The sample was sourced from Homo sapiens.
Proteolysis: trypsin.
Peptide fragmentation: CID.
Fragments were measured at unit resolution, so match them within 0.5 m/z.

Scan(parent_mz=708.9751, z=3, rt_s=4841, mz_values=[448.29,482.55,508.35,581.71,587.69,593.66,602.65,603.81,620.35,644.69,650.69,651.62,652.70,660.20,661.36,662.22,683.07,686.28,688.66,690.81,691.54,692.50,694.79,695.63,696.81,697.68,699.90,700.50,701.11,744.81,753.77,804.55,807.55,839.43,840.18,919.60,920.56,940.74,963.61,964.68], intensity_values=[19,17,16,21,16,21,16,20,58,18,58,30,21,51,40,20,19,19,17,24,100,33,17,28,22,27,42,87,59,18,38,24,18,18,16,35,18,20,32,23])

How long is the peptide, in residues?
Length: 19 residues.

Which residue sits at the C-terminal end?
Arginine, R.

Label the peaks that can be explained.
y6+ 691.54
y5+ 620.35
y12++ 660.20
b14++ 753.77
y8+ 919.60
y6+ M+1 692.50
b9+ 963.61
y7+ 804.55
b9+ M+1 964.68
b11++ 603.81
b17++ 940.74
y4+ 448.29
y8+ M+1 920.56
b15++ 839.43
b7+ 807.55
b9++ 482.55

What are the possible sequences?
GDRSEDFGVNEDLAD(cam)SDAR - 0.85

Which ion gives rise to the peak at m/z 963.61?
m/z 963.61 is labelled b9+, which refers to the first 9 residues (GDRSEDFGV), charge 1+.

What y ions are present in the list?
y4, y5, y6, y7, y8 and y12.

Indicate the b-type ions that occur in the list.
b7, b9, b11, b14, b15 and b17.

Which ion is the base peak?
The ion observed at m/z 691.54 is y6+. It represents the last 6 residues (ADSDAR), charge 1+.